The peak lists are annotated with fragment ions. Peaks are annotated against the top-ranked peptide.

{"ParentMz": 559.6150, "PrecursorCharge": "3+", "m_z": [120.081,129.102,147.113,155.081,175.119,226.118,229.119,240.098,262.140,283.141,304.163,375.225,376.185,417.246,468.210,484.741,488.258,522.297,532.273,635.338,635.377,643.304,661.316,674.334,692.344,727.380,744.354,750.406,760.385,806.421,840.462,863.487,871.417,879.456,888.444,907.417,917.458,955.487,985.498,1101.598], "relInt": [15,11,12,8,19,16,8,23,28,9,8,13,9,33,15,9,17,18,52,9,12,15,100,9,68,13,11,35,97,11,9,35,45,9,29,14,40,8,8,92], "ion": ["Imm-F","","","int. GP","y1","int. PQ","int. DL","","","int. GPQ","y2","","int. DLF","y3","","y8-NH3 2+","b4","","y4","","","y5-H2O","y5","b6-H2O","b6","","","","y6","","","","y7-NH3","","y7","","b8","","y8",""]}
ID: KMDLFGPQVEDIER (very high)
Mods: none; Mass error: -0.5 ppm; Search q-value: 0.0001; Protein match: Structural maintenance of chromosomes protein (LOC113502179, A0A7E5WFC3)

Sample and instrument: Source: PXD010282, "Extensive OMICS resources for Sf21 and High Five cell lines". Species in the dataset: Spodoptera frugiperda and Trichoplusia ni. Protease for the digest: trypsin. Processing: isotope clusters collapsed and converted to charge 1; other peaks left as measured.